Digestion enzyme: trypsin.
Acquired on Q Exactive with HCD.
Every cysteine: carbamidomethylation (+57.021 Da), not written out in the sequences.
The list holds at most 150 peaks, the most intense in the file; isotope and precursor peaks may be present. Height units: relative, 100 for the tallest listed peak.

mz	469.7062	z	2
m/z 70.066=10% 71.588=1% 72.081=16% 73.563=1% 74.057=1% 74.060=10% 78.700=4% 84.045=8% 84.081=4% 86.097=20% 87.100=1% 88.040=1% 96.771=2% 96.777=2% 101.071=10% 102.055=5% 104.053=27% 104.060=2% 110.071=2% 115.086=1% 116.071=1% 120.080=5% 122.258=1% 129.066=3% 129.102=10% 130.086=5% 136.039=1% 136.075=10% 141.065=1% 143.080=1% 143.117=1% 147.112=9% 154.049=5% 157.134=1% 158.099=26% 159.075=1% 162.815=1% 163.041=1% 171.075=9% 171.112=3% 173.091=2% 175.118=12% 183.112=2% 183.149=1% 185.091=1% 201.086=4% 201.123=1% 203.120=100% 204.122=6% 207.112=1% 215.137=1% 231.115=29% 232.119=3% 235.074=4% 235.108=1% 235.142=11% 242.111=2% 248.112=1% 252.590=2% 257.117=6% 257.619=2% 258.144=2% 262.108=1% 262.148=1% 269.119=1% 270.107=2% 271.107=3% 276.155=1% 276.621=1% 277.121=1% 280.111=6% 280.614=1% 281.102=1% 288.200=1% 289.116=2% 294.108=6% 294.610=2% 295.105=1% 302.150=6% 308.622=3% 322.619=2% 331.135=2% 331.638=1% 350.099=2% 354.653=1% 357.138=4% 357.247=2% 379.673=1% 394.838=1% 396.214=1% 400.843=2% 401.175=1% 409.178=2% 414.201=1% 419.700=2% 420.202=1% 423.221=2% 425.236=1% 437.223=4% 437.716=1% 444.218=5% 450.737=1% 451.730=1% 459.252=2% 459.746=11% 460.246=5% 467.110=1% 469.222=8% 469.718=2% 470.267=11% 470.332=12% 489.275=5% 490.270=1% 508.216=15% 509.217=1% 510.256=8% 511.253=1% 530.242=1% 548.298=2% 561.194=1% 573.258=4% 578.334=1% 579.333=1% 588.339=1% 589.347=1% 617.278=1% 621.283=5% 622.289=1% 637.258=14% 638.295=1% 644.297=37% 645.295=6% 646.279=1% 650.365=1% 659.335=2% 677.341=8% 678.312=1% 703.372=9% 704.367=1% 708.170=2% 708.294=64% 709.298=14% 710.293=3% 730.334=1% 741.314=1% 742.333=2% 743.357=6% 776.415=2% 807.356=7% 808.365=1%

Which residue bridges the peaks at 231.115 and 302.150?
Difference 71.035, in line with alanine (A) (residue mass 71.037).

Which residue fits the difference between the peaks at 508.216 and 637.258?
The gap comes to 129.042. The residue that fits is glutamate (E), residue mass 129.043.

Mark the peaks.
* 175.118 = y1
* 508.216 = y4
* 637.258 = y5
* 708.294 = y6
* 354.653 = y6(2+)
* 807.356 = y7
* 231.115 = b2
* 302.150 = b3
* 444.218 = y4-CH4SO
* 573.258 = y5-CH4SO
* 644.297 = y6-CH4SO
* 203.120 = a2
* 143.117 = int VA-CO
* 171.112 = int VA
* 173.091 = int AE-CO
* 201.086 = int AE
* 72.081 = immonium V
* 84.045 = immonium E-H2O
* 88.040 = immonium D
* 102.055 = immonium E
* 104.053 = immonium M
* 204.122 = a2 isotope
* 232.119 = b2 isotope
* 509.217 = y4 isotope
* 645.295 = y6-CH4SO isotope
* 709.298 = y6 isotope
* 808.365 = y7 isotope

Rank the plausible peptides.
MVAEAM(ox)DR - 0.98